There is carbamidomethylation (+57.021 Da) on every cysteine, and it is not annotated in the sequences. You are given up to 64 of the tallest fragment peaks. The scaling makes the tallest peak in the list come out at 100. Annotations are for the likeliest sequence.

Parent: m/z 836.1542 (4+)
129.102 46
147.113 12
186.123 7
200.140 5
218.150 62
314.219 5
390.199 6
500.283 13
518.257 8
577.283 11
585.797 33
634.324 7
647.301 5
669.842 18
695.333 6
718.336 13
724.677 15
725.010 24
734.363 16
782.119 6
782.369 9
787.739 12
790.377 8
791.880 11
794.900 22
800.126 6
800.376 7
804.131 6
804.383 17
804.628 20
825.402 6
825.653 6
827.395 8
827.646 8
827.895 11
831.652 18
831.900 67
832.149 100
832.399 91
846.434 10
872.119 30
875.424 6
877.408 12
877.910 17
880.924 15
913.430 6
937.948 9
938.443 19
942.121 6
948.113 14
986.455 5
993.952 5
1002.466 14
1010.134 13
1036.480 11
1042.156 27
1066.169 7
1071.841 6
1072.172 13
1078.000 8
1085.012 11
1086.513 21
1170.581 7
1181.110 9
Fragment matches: p-NH3⁴⁺ iso1 (832.149), p-NH3⁴⁺ iso2 (832.399), p-NH3⁴⁺ (831.900), y2 (218.150), y1-H2O (129.102), b12²⁺ (585.797), b32³⁺ (1042.156), y22³⁺ iso1 (725.010), y16²⁺ (794.900), y22²⁺ (1086.513), y33⁴⁺ iso2 (804.628), y19²⁺ iso1 (938.443), b14²⁺ (669.842), p-H2O⁴⁺ (831.652), y33⁴⁺ iso1 (804.383), b18²⁺ iso1 (877.910), b15²⁺ (734.363), y22³⁺ (724.677), y18²⁺ (880.924), y29³⁺ (948.113), y20²⁺ (1002.466), y8 (718.336), b5 (500.283), y33³⁺ iso1 (1072.172), y31³⁺ (1010.134), b18²⁺ (877.408), y1 (147.113), b22²⁺ (1085.012), b12-NH3²⁺ (577.283), y9 (846.434), y19²⁺ (937.948), y22-NH3²⁺ (1078.000), y6 (518.257), b13²⁺ (634.324), b2 (186.123), b12 (1170.581), y14²⁺ (695.333), y33⁴⁺ (804.131), y4 (390.199), b26³⁺ (875.424), y33³⁺ (1071.841), b28³⁺ (942.121), y7 (647.301), b3 (314.219), y2-H2O (200.140), y20-NH3²⁺ (993.952), y30³⁺ (986.455)
Top candidate: KGKADAGKEGNNPAENGDAKTDQAQKAEGAGDAK
Probability: 0.99
Other possibilities: n/a
Modifications: none | Calculated mass: 3340.5880 Da | Precursor mass error: -0.1 ppm | Matched intensity: 85% | Bonds covered: 20 of 33 | Stretches of unproven order: A6-N12, G17-D18, A19-K20, T21-D22, Q23-Q25, G29-A30, G31-D32

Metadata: Organism of origin: Homo sapiens. Sample details: strain: K562; material: nuclear fraction; extract: total protein; method: nanoLC-MS/MS Q Exactive Plus, data-dependent. Proteolytic enzyme: trypsin. Dissociation method: HCD.